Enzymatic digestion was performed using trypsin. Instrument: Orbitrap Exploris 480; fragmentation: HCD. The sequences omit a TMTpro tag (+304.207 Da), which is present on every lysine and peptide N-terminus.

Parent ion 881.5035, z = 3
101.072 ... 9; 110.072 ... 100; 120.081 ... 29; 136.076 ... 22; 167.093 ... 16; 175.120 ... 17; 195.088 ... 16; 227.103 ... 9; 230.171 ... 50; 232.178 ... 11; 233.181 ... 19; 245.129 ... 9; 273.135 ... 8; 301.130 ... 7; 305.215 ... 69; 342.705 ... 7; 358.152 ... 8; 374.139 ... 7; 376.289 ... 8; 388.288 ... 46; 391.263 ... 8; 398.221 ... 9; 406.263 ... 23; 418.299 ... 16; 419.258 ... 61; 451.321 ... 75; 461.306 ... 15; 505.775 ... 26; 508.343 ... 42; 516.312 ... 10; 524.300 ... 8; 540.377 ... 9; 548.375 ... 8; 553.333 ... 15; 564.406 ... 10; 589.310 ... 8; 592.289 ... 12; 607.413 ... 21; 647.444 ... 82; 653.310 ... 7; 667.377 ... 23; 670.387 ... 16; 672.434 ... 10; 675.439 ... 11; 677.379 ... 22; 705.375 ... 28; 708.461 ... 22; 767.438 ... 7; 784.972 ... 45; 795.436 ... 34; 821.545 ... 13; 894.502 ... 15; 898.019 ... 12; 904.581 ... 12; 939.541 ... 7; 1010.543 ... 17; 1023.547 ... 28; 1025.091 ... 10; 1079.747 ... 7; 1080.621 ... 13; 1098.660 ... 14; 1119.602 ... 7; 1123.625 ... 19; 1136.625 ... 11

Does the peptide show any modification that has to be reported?
Yes; oxidation on M14.

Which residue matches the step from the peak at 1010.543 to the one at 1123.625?
A difference of 113.082 is observed; it matches leucine or isoleucine (L/I), residue mass 113.084.

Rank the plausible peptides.
NPPGPWGLPFIGHM(ox)LTVGK
Confidence in the match: confident
Other possibilities: nothing close

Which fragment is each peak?
y1+ = 451.321, y2+ = 508.343, y3+ = 607.413, y4+ = 708.461, y5+ = 821.545, y16+++ = 677.379, b1+ = 419.258, b2+ = 516.312, b4+ = 670.387, b5+ = 767.438, b7+ = 1010.543, b8+ = 1123.625, y6-CH4SO+ = 904.581, y8-CH4SO+ = 1098.660, a1+ = 391.263, internal-PPGPWG = 592.289, imm H = 110.072, imm F = 120.081, intact tag = 305.215